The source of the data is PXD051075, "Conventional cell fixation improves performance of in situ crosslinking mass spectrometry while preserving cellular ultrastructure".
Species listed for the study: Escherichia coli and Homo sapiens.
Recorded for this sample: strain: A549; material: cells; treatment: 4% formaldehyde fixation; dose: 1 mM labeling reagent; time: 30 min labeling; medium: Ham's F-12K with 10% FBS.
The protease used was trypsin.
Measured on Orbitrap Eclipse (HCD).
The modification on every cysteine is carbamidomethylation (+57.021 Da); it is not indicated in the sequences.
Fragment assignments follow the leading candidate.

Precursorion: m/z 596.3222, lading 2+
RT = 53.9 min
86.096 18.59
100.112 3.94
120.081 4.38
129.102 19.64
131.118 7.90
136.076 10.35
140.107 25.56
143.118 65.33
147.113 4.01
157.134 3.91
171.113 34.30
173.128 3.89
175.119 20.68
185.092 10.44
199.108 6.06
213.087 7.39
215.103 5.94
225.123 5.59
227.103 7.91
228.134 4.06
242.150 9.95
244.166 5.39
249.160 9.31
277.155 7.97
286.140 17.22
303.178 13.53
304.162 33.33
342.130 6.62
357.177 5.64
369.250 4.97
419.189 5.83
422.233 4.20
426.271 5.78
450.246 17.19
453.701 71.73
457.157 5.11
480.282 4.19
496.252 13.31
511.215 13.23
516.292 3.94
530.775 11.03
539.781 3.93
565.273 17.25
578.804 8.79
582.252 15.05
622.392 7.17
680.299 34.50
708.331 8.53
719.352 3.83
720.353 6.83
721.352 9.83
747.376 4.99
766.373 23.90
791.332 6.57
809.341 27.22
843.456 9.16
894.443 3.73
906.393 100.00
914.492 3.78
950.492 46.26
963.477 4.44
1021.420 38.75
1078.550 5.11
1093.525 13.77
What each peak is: 86.10 (immonium L/I), 136.08 (immonium Y), 175.12 (y1), 225.12 (b2-17), 242.15 (b2), 304.16 (y2), 419.19 (y3), 426.27 (b3), 530.78 (y7-18(2+)), 539.78 (y7(2+)), 582.25 (y4), 766.37 (y5), 950.49 (y6), 1078.55 (y7)
Peptide candidates:
* IQK[Propionyl]K[Propionyl]YDER (90%)
Modifications: propionylation on K3 and propionylation on K4
Chemical formula: C53H86N14O17
Calculated monoisotopic mass: 1190.6295 Da
Precursor mass error: +0.3 ppm
Matched intensity: 23%
Bond coverage: 7 of 7
Protein's organism: Homo sapiens
Measured neutral mass: 1190.630 Da